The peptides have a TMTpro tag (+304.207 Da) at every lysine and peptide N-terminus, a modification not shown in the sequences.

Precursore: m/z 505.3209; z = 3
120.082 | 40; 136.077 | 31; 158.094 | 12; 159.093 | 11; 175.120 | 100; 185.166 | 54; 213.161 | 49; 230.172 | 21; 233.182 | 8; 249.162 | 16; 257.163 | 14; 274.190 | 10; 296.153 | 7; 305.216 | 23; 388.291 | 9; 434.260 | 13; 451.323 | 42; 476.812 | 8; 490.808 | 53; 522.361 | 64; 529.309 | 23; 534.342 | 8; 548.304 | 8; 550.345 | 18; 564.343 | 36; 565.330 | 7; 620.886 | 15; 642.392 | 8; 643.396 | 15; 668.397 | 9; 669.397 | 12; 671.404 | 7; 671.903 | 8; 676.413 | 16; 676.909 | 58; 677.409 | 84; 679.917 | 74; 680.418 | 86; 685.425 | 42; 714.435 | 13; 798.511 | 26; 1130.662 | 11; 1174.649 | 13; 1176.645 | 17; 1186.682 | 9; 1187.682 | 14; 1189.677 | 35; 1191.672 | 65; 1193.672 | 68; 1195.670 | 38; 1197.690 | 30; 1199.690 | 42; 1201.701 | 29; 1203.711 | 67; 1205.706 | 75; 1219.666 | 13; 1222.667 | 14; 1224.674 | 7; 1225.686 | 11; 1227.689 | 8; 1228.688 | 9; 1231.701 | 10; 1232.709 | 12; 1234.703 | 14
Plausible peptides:
#1 ENKFIVR (0.99)
Formula: C57[13C]14H118N14[15N]4O17; Calculated monoisotopic mass: 1512.9273 Da; Precursor error: +8.9 ppm; Residues whose order the peaks leave open: none
Peak labels: 175.120 (y1 +R), 274.190 (y2 +V), 534.342 (y4 +FI), 434.260 (b1 +E), 548.304 (b2 +N), 490.808 (b3^2 +K), 564.343 (b4^2 +F), 620.886 (b5^2 +I), 158.094 (y1-NH3), 257.163 (y2-NH3), 120.082 (imm. F), 305.216 (whole tag)

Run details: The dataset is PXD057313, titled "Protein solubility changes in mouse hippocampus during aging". The sample was obtained from Mus musculus. The sample: run type: fraction series; material: hippocampus; fraction: 7. Enzyme: trypsin. The mass spectrometer used was Orbitrap Exploris 480, with HCD as the fragmentation method.